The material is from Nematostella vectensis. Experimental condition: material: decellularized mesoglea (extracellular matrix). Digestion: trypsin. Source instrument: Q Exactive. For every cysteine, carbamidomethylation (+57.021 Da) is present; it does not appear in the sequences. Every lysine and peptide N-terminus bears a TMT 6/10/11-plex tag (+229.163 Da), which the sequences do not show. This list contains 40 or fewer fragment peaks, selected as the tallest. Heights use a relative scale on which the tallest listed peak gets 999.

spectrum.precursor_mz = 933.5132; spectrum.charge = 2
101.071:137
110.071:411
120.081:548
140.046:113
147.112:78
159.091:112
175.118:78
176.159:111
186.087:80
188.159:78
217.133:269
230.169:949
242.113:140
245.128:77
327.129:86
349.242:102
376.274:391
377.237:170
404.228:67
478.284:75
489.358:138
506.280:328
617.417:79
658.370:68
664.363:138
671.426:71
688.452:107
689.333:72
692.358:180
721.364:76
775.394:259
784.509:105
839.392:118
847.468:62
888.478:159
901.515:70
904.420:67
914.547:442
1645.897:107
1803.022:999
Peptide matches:
#1 FEWM(+15.99)IPEAQLK: 99%
Theoretical neutral mass: 1865.0163 Da | Precursor error: -2.4 ppm | Intensity explained: 59% | Cleavages seen: 9 of 10 | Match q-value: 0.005 | Organism: Nematostella vectensis | Stretches of unproven order: P6-E7
Peak assignments: 101.07 [imm. Q]; 120.08 [imm. F]; 159.09 [imm. W]; 230.17 [intact tag]; 349.24 [a(1)]; 376.27 [y(1)]; 377.24 [b(1)]; 478.28 [a(2)]; 489.36 [y(2)]; 506.28 [b(2)]; 617.42 [y(3)]; 664.36 [a(3)]; 671.43 [y(4)-NH3]; 688.45 [y(4)]; 692.36 [b(3)]; 775.39 [b(4)-CH4SO]; 839.39 [b(4)]; 888.48 [b(5)-CH4SO]; 901.52 [parent-CH4SO++]; 914.55 [y(6)]